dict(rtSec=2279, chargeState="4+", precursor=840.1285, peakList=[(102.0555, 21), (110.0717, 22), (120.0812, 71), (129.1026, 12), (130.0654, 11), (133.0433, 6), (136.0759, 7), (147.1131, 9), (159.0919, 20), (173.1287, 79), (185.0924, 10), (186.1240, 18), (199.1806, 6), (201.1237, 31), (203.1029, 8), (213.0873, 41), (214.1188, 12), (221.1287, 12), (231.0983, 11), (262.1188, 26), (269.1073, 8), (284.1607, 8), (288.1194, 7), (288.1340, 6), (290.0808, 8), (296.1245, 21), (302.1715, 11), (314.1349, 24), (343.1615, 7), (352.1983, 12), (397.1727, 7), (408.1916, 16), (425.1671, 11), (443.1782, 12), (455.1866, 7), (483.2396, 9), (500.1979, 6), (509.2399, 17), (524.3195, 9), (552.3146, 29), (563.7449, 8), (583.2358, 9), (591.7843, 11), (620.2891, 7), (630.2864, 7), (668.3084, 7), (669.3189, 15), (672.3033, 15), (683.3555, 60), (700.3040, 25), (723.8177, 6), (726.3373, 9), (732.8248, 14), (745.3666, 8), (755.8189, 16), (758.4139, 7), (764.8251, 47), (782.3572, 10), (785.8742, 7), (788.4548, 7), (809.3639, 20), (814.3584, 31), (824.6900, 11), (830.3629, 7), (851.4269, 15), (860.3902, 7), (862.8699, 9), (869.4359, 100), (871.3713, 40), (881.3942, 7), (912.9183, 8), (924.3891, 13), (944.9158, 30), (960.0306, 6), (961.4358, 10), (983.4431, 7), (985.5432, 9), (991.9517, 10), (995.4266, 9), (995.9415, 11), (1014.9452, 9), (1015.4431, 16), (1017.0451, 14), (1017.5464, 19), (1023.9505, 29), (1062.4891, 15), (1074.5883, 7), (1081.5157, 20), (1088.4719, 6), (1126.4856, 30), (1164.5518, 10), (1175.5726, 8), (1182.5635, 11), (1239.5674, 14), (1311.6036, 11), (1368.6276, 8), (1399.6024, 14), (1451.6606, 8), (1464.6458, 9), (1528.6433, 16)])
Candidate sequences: {"SLTLHMWPDTEGTFNVEC(+57.02)LTTDHYTGGM(+15.99)K": "confident, 99%"}
PTMs: carbamidomethylation on C18 and oxidation on M28; Molecular formula: C145H217N37O49S3; Calculated monoisotopic mass: 3356.4788 Da; Mass error: +1.8 ppm; Intensity explained: 84%; Bonds covered: 21 of 28; Source protein: Ceruloplasmin (CP, P00450); Protein's organism: Homo sapiens; Neutral mass: 3356.485 Da
What each peak is: 102.0555 (imm E) | 110.0717 (imm H) | 120.0812 (imm F) | 129.1026 (y1-18) | 133.0433 (imm C(cam)) | 136.0759 (imm Y) | 147.1131 (y1) | 159.0919 (imm W) | 173.1287 (a2) | 185.0924 (int. PD-28) | 186.1240 (int. NV-28) | 201.1237 (b2) | 203.1029 (int. TT) | 213.0873 (int. PD) | 214.1188 (int. NV) | 231.0983 (int. TE) | 262.1188 (int. FN) | 269.1073 (int. HM) | 284.1607 (b3-18) | 288.1194 (int. TEG) | 290.0808 (int. EC(+57.02)) | 296.1245 (int. PDT-18) | 302.1715 (b3) | 314.1349 (int. PDT) | 343.1615 (int. NVE) | 352.1983 (int. TLH) | 408.1916 (y4) | 443.1782 (int. PDTE) | 455.1866 (int. HMW) | 483.2396 (int. TLHM) | 500.1979 (int. PDTEG) | 509.2399 (y5) | 524.3195 (a5) | 552.3146 (b5) | 563.7449 (y10^2+) | 591.7843 (b10^2+) | 620.2891 (y11^2+) | 668.3084 (y12-64^2+) | 672.3033 (y6) | 683.3555 (b6) | 700.3040 (y12^2+) | 726.3373 (b13-18^2+) | 732.8248 (y13-64^2+) | 745.3666 (y7-64) | 755.8189 (y13-18^2+) | 764.8251 (y13^2+) | 782.3572 (y14-64^2+) | 809.3639 (y7) | 814.3584 (y14^2+) | 830.3629 (y22^3+) | 851.4269 (b7-18) | 860.3902 (y8-64) | 862.8699 (y15-17^2+) | 869.4359 (b7) | 912.9183 (y16-64^2+) | 924.3891 (y8) | 944.9158 (y16^2+) | 961.4358 (y9-64) | 991.9517 (y18-64^2+) | 1014.9452 (y18-18^2+) | 1015.4431 (y18-17^2+) | 1023.9505 (y18^2+) | 1062.4891 (y10-64) | 1081.5157 (b9) | 1088.4719 (y19^2+) | 1126.4856 (y10) | 1164.5518 (b10-18) | 1175.5726 (y11-64) | 1182.5635 (b10) | 1239.5674 (y11) | 1311.6036 (b11) | 1368.6276 (b12) | 1399.6024 (y12) | 1451.6606 (b13-18) | 1464.6458 (y13-64) | 1528.6433 (y13)

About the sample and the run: Sample from Homo sapiens. Sample details: material: blood plasma. Precursors were fragmented using HCD.